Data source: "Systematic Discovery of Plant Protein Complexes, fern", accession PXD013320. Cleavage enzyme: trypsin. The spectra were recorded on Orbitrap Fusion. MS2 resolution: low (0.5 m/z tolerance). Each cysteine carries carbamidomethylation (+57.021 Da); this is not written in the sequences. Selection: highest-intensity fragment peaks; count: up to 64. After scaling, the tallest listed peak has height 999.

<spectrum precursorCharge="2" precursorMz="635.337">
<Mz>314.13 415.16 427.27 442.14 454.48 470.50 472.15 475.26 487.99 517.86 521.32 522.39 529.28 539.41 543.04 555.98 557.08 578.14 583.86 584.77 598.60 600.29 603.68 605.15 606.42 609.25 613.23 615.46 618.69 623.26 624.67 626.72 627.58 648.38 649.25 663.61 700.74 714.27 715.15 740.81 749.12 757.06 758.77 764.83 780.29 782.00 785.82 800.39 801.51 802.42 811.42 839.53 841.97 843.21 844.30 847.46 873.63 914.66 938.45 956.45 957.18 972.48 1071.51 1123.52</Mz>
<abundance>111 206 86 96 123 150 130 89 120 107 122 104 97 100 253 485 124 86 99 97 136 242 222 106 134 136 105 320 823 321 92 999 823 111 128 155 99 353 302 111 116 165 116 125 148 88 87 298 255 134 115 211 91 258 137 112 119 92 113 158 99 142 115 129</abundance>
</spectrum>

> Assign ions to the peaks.
714.27,y_7
843.21,y_8 +E
956.45,y_9 +L
314.13,b_3 +ALE
427.27,b_4 +L
555.98,b_5 +E
1123.52,b_11
557.08,b_5 13C
844.30,y_8 13C

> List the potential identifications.
1. ALELEPNDGAIK: very high

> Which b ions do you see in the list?
b3, b4, b5 and b11.

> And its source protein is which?
peptidylprolyl isomerase (KP509_37G011700, A0A8T2Q6I2), residues 409 to 420.

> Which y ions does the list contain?
y7, y8 and y9.

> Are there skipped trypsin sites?
Missed sites: 0.